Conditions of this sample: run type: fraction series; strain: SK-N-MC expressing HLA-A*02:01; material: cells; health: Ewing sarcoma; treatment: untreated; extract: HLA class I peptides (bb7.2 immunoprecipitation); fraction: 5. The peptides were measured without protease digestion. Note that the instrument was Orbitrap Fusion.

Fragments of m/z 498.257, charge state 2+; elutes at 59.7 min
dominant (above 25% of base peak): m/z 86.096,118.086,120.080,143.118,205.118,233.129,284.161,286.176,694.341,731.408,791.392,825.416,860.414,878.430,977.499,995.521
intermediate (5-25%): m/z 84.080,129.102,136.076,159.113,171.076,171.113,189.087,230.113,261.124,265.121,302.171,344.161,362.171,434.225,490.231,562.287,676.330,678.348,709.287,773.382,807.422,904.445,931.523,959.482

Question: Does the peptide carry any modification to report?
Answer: No modifications to list.

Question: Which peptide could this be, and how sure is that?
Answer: STLPYTQSV
Probability: 99%

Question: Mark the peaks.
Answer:
y6 694.341
b8 878.430
Imm-L/I 86.096
b3-H2O 284.161
y2 205.118
y1 118.086
b7 791.392
PY-CO internal 233.129
b8-H2O 860.414
y7 807.422
PY internal 261.124
b7-H2O 773.382
b2 189.087
y4 434.225
PYT-H2O internal 344.161
y6-H2O 676.330
b2-H2O 171.076
TQ internal 230.113
PYT internal 362.171
PYTQ internal 490.231
Imm-Y 136.076
b5 562.287
b3 302.171

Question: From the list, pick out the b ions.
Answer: b2, b3, b5, b7 and b8.

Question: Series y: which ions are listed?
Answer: y1, y2, y4, y6 and y7.